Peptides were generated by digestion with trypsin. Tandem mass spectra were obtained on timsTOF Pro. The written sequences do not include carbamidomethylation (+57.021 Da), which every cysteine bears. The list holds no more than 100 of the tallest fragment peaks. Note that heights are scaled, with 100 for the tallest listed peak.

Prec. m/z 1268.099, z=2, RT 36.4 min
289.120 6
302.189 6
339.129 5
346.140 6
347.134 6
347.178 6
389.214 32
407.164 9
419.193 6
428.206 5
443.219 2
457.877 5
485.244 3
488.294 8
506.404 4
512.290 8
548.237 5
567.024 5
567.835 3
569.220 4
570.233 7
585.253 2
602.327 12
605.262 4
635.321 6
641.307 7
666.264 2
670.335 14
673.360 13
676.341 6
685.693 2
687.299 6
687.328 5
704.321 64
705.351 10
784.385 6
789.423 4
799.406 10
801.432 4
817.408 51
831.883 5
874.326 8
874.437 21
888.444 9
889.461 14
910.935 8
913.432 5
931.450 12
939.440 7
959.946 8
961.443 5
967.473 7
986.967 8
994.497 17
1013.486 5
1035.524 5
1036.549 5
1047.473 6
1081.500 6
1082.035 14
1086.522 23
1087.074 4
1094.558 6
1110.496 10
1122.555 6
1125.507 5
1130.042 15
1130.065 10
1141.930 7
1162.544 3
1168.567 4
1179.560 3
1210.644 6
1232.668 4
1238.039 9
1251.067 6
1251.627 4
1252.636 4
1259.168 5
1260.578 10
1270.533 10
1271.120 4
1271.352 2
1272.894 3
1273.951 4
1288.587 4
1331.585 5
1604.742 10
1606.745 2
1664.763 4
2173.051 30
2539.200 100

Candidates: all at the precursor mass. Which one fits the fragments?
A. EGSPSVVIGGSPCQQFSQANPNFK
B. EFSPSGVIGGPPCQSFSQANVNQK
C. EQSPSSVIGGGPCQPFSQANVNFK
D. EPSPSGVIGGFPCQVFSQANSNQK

B - EFSPSGVIGGPPCQSFSQANVNQK. Matched b and y ions per candidate: 0 for A, 17 for B, 1 for C and 2 for D.

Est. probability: 0.99
Fragment matches: 346.140 is b3-H2O | 389.214 is y3 | 419.193 is FSPS internal | 548.237 is b5 | 570.233 is PPCQS internal | 602.327 is y5 | 605.262 is b6 | 673.360 is y6 | 704.321 is b7 | 784.385 is y7-NH3 | 799.406 is b8-H2O | 801.432 is y7 | 817.408 is b8 | 874.437 is b9 | 888.444 is y8 | 913.432 is b10-H2O | 931.450 is b10 | 994.497 is y19 2+ | 1035.524 is y9 | 1086.522 is y21 2+ | 1122.555 is y10 | 1130.042 is y22 2+ | 1604.742 is y14